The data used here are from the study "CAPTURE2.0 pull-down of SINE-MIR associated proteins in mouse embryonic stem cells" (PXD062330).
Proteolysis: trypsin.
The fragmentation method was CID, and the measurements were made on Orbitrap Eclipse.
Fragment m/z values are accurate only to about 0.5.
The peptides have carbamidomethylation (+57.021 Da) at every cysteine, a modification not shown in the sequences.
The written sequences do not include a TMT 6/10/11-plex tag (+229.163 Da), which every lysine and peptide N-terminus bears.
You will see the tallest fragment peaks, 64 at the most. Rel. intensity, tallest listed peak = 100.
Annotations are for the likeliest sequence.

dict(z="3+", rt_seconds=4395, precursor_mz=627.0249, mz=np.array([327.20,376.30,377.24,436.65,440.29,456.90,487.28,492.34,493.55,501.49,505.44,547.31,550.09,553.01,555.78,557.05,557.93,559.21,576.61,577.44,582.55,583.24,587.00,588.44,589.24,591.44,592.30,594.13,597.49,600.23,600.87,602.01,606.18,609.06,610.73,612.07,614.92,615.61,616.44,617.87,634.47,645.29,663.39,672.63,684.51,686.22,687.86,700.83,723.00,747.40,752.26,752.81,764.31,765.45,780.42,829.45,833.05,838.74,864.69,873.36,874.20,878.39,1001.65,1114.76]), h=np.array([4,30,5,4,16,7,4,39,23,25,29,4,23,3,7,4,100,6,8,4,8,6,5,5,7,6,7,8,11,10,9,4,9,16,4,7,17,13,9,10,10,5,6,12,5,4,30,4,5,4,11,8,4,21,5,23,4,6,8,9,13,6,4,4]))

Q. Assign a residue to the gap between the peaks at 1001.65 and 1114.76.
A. With a residue mass of 113.08, leucine or isoleucine (L/I) matches the gap of 113.11.

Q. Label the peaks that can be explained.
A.
376.30: y1 +K
505.44: y2 +E
634.47: y3 +E
765.45: y4 +M
878.39: y5 +L
582.55: y8++ +ITA
617.87: y9++ +A
645.29: b5
829.45: b7 +AI
1001.65: b9 +TA
501.49: b9++
1114.76: b10 +L
557.93: b10++
687.86: b12++ +ME
487.28: y2-H2O
747.40: y4-H2O
609.06: y9-H2O++
492.34: b9-H2O++
377.24: y1 isotope

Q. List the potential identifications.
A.
#1 GASSIAITALMEEK, near certain

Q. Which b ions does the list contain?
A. b5, b7, b9, b10 and b12.